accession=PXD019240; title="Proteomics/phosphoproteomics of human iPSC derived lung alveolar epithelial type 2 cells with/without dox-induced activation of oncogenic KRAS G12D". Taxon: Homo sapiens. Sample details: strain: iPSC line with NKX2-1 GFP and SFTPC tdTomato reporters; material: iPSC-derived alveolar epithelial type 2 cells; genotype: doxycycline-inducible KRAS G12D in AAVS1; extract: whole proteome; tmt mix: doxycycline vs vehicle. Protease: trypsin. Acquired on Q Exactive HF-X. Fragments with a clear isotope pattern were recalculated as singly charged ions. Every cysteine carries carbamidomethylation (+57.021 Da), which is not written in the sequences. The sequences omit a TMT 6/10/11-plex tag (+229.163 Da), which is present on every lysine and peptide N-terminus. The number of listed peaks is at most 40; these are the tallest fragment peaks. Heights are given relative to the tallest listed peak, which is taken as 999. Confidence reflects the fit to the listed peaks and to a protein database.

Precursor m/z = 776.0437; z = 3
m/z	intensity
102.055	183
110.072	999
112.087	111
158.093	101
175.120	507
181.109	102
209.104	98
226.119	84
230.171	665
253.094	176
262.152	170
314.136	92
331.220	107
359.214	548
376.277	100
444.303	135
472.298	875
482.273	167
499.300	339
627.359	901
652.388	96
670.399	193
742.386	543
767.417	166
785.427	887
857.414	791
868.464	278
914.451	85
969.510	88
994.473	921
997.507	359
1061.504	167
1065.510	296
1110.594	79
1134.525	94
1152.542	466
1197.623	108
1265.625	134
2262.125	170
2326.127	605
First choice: ELPTDM(ox)ELSAHDDGAPAGVR (confidence 99%)
Elemental formula: C94[13C]4H157N26[15N]O36S; Monoisotopic mass: 2325.1110 Da; Explained intensity: 96%; Neutral mass: 2325.109 Da; Order taken from the database: P3-T4, M6-E7, G14-A15, P16-V19
Interpreted peaks: 175.120 y1, 499.300 y5, 627.359 y7, 742.386 y8, 857.414 y9, 994.473 y10, 1065.510 y11, 1152.542 y12, 1265.625 y13, 359.214 b1, 472.298 b2, 670.399 b4, 785.427 b5, 1061.504 b7, 158.093 y1-NH3, 482.273 y5-NH3, 1134.525 y12-H2O, 652.388 b4-H2O, 767.417 b5-H2O, 868.464 b6-CH4SO, 914.451 b6-H2O, 997.507 b7-CH4SO, 1110.594 b8-CH4SO, 1197.623 b9-CH4SO, 331.220 a1, 444.303 a2, 2326.127 precursor, 181.109 AH-CO internal, 209.104 AH internal, 226.119 GAP internal, 253.094 HD internal, 314.136 PTD internal, 102.055 imm(E), 110.072 imm(H), 112.087 imm(R-NH3), 230.171 tag ion